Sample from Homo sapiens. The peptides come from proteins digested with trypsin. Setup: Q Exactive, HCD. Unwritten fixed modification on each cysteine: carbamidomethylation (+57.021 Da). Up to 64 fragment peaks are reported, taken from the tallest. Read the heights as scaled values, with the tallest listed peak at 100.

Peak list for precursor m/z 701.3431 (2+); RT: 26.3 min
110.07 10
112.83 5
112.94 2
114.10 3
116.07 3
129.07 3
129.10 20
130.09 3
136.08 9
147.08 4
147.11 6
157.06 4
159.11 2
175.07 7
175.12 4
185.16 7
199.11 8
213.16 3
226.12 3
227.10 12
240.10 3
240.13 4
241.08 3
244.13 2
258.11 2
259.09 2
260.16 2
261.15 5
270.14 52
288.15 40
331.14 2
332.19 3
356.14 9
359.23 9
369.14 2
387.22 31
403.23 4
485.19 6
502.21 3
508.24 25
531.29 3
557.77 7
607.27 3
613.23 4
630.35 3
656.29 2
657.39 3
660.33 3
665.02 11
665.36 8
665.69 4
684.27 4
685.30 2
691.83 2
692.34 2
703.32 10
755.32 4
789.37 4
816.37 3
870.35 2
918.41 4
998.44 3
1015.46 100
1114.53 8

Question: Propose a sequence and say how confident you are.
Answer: {"SSIVPEEEQAANK": "99%"}

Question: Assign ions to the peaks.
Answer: y1-H2O = 129.10; y1-NH3 = 130.09; a2 = 147.08; y1 = 147.11; b2-H2O = 157.06; b2 = 175.07; IV-CO internal = 185.16; PE-CO internal = 199.11; IV internal = 213.16; PE internal = 227.10; EQ-H2O internal = 240.10; EE-H2O internal = 241.08; y2-NH3 = 244.13; EQ internal = 258.11; EE internal = 259.09; a3 = 260.16; y2 = 261.15; b3-H2O = 270.14; b3 = 288.15; y3 = 332.19; PEE internal = 356.14; a4 = 359.23; b4 = 387.22; y4 = 403.23; PEEE internal = 485.19; y9²⁺ = 508.24; y5 = 531.29; y10²⁺ = 557.77; y6 = 660.33; precursor-H2O²⁺ = 692.34; y7 = 789.37; y8 = 918.41; y9-NH3 = 998.44; y9 = 1015.46; y10 = 1114.53

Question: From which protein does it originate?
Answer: SWI/SNF-related matrix-associated actin-dependent regulator of chromatin subfamily E member 1 (SMARCE1, Q969G3), residues 316 to 328.